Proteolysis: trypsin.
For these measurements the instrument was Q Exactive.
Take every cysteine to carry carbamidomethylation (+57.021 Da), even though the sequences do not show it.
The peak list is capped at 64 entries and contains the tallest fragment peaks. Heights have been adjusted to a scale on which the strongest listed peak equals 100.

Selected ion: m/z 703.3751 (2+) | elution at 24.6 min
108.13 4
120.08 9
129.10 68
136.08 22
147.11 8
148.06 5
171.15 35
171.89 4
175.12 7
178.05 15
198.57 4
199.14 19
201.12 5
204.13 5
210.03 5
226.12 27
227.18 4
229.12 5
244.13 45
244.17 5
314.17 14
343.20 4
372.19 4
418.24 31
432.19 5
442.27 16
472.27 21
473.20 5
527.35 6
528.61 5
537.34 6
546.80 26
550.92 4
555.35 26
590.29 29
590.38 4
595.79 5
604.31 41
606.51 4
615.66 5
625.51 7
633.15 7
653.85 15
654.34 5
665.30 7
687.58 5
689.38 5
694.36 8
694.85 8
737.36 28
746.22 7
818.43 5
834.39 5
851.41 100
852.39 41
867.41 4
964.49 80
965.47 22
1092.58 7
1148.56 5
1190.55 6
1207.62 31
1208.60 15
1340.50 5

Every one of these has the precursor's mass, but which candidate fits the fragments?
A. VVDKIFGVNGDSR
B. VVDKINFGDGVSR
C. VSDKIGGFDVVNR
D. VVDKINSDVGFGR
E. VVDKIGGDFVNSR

(B)
b and y ions matched in the spectrum: 12 for A, 15 for B, 2 for C, 13 for D and 13 for E.

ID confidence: high
Fragment matches: 120.08 (imm F); 171.15 (a2); 175.12 (y1); 199.14 (b2); 244.13 (int. DK); 314.17 (b3); 343.20 (int. VDK); 418.24 (y4); 442.27 (b4); 527.35 (a5); 537.34 (b5-H2O); 546.80 (y10^2); 555.35 (b5); 590.29 (y6); 595.79 (y11-NH3^2); 604.31 (y11^2); 653.85 (y12^2); 694.36 (p-H2O^2); 694.85 (p-NH3^2); 737.36 (y7); 834.39 (y8-NH3); 851.41 (y8); 964.49 (y9); 1092.58 (y10); 1207.62 (y11)